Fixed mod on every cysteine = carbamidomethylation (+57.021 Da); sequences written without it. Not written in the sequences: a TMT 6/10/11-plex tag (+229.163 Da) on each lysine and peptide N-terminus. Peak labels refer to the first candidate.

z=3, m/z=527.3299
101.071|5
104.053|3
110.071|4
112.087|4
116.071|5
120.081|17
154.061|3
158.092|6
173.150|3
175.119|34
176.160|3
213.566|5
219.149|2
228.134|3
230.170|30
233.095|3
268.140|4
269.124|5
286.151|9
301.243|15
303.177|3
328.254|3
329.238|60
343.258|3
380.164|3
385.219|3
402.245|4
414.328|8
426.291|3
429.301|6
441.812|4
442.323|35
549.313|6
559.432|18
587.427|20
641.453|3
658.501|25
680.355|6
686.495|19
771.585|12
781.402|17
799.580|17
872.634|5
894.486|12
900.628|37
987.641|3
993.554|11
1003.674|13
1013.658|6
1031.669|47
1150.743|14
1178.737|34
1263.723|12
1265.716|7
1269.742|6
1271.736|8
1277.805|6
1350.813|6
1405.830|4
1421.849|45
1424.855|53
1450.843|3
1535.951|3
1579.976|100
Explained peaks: y1 +R 175.119, y2 +Q 303.177, y3 +V 402.245, y4 +F 549.313, y5 +M 680.355, y6 +T 781.402, y7 +I 894.486, y8 +V 993.554, b1 +K 587.427, b2 +V 686.495, b3 +I 799.580, b4 +T 900.628, b5 +M 1031.669, b6 +F 1178.737, b7 +V 1277.805, y1-NH3 158.092, y2-NH3 286.151, y3-NH3 385.219, b4-H2O++ 441.812, b5-H2O 1013.658, a1 559.432, a2 658.501, a3 771.585, a4 872.634, a5 1003.674, a6 1150.743, parent 1579.976, internal VQ 228.134, internal TM 233.095, internal TMF 380.164, Q immonium 101.071, M immonium 104.053, R-NH3 immonium 112.087, F immonium 120.081, cleaved tag 230.170
Rank 1: KVITMFVQR
Assignment confidence: confident
Also possible: none
Modified residues: only the fixed ones
Elemental formula: C67[13C]8H128N16[15N]2O16S
Error: -0.4 ppm
Share of listed intensity explained: 63%
From protein: X-ray repair cross-complementing protein 5 (XRCC5, P13010)
Location: 36-44
Neutral mass: 1578.968 Da
Order taken from the database: none

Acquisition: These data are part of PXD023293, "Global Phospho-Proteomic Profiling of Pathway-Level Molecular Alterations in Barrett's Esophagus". The sample originates from Homo sapiens. Experimental condition: material: esophageal biopsy; multiplexed: Barrett's esophagus, paired adjacent normal and non-Barrett's control biopsies. Digestion of the proteins employed trypsin. Measured on Q Exactive HF-X. Note that fragments of known charge are reported as if singly charged.